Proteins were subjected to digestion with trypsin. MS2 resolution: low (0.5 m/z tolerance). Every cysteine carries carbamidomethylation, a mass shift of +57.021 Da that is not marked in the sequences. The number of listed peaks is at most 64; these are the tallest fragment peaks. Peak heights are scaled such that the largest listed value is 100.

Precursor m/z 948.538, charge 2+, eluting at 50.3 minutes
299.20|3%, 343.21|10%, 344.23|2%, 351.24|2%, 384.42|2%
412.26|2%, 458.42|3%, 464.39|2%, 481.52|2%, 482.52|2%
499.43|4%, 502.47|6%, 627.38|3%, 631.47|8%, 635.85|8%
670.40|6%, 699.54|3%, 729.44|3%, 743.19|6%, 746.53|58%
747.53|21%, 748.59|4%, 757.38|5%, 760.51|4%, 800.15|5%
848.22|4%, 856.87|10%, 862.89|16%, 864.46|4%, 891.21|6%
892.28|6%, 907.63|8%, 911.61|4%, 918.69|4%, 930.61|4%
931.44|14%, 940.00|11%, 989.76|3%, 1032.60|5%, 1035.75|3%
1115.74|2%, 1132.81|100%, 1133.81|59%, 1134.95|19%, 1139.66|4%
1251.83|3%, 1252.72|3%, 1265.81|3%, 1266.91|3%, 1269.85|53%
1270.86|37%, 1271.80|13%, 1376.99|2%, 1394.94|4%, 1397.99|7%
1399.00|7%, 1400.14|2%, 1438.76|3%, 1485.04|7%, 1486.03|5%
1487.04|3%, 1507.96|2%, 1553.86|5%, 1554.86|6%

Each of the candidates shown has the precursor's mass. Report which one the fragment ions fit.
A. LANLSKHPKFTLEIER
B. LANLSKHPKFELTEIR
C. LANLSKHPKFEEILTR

Answer: C
How many b and y ions does each candidate match? 16 for A, 18 for B and 21 for C.

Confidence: near certain, 99%
Peak labels: 299.20 is b3 | 384.42 is a4 | 412.26 is b4 | 481.52 is b5-H2O | 499.43 is b5 | 502.47 is y4 | 627.38 is b6 | 631.47 is y5 | 699.54 is y11(2+) | 743.19 is y12(2+) | 746.53 is b7-H2O | 760.51 is y6 | 856.87 is y14(2+) | 892.28 is y15(2+) | 907.63 is y7 | 940.00 is parent-H2O(2+) | 989.76 is b9 | 1035.75 is y8 | 1115.74 is y9-NH3 | 1132.81 is y9 | 1133.81 is y9 M+1 | 1251.83 is y10-H2O | 1252.72 is y10-NH3 | 1265.81 is b11 | 1269.85 is y10 | 1270.86 is y10 M+1 | 1376.99 is b12-H2O | 1394.94 is b12 | 1397.99 is y11 | 1485.04 is y12 | 1486.03 is y12 M+1 | 1507.96 is b13